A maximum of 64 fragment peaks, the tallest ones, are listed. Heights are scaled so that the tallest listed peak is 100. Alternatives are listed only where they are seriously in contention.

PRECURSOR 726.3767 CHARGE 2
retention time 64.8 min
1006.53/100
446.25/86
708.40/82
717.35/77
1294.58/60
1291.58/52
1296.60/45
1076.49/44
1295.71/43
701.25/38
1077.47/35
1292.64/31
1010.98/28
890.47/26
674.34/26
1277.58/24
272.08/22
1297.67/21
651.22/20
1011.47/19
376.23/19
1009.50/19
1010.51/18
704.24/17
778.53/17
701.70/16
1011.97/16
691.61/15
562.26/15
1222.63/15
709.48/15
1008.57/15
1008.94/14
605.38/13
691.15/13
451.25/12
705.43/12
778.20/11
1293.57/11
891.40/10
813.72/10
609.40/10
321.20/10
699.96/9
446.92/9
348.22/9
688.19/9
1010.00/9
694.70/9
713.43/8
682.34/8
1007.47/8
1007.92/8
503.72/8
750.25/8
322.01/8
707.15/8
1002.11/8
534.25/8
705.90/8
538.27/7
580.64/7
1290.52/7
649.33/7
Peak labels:
| m/z | ion |
|---|---|
| 446.25 | y4+ |
| 674.34 | y6+ +LD |
| 890.47 | y8+ +SE |
| 1076.49 | y9+ +W |
| 376.23 | b1+ +[+304.2071]-A |
| 562.26 | b2+ +W |
| 649.33 | b3+ +S |
| 778.53 | b4+ +E |
| 1006.53 | b6+ +LD |
| 1277.58 | b9+ +AAE |
| 348.22 | a1+ |
| 534.25 | a2+ |
| 717.35 | precursor-H2O++ |
| 1007.47 | b6+ M+1 |
Candidate peptides:
1. [+304.2071]-AWSELDAAER	secure
Modifications: a TMTpro tag on the N-terminus
Elemental formula: C57[13C]7H99N15[15N]2O21
Theoretical neutral mass: 1450.7377 Da
Explained intensity: 34%
Bonds covered: 6 of 9
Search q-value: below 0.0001
Protein: Leucine--tRNA ligase (leuS, A0A291Q861)
Position in protein: 209-218
Residues whose order the peaks leave open: L5-D6, A7-E9

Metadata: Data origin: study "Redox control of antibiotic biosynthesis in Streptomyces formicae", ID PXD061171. Sample: Streptomyces formicae. Sample conditions: material: whole-cell biomass; medium: SFM agar; time: 5 days growth. Digestion protease: trypsin. Peptides were fragmented with CID and the spectra were recorded on Orbitrap Eclipse. Fragment tolerance: 0.5 m/z.